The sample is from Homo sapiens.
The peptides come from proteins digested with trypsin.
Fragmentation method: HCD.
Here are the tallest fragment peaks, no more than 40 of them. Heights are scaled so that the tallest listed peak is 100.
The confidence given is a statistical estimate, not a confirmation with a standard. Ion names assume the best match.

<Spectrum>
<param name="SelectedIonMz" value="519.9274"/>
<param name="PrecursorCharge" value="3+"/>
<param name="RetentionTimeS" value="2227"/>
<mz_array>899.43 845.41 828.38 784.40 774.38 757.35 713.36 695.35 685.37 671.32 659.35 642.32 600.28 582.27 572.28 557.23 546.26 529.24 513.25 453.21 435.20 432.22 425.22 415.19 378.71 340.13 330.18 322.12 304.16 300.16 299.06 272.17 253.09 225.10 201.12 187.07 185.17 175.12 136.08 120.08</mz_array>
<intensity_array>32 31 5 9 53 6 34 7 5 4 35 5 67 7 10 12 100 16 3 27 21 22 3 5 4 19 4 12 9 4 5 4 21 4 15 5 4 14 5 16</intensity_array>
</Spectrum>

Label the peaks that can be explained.
175.12  y1 +R
304.16  y2 +E
432.22  y3 +Q
546.26  y4 +N
659.35  y5 +I
330.18  y5 2+
774.38  y6 +D
845.41  y7 +A
253.09  b2 +N(deam)H
340.13  b3 +S
453.21  b4 +I
600.28  b5 +F
713.36  b6 +L
784.40  b7 +A
899.43  b8 +D
415.19  y3-NH3
529.24  y4-NH3
642.32  y5-NH3
757.35  y6-NH3
828.38  y7-NH3
322.12  b3-H2O
435.20  b4-H2O
582.27  b5-H2O
695.35  b6-H2O
225.10  a2
425.22  a4
572.28  a5
187.07  internal-AD
201.12  internal-SI
300.16  internal-LAD
120.08  F immonium

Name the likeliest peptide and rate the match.
N(deam)HSIFLADINQER
Posterior probability: 0.99
Not ruled out: none close

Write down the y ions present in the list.
y1, y2, y3, y4, y5, y6 and y7.